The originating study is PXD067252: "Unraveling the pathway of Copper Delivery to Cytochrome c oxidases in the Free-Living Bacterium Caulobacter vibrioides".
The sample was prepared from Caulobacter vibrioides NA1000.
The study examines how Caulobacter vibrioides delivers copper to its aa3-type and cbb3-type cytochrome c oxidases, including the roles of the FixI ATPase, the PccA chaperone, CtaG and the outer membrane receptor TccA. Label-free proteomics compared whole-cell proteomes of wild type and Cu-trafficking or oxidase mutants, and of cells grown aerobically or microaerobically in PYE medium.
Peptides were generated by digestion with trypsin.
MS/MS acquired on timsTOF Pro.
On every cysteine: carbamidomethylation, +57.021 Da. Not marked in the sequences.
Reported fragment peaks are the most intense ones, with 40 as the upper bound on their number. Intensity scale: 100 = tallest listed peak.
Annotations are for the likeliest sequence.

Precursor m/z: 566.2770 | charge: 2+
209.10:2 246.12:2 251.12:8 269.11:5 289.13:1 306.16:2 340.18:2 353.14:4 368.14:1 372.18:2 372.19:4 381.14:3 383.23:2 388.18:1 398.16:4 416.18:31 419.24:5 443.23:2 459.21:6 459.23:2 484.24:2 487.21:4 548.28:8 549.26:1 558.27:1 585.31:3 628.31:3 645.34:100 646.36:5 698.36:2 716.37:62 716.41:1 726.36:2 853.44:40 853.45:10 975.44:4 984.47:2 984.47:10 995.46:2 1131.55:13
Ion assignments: 306.16 is y2 +MR, 419.24 is y3 +L, 548.28 is y4 +E, 645.34 is y5 +P, 716.37 is y6 +A, 853.44 is y7 +H, 984.47 is y8 +M, 416.18 is b3 +FMH, 487.21 is b4 +A, 289.13 is y2-NH3, 628.31 is y5-NH3, 698.36 is y6-H2O, 398.16 is b3-H2O, 251.12 is a2, 388.18 is a3, 459.21 is a4, 269.11 is internal MH
Possible sequences:
#1 FMHAPELMR	99%
Theoretical neutral mass: 1130.5365 Da
Precursor mass error: +2.6 ppm
Bonds covered: 7 of 8
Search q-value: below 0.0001
Observed mass: 1130.539 Da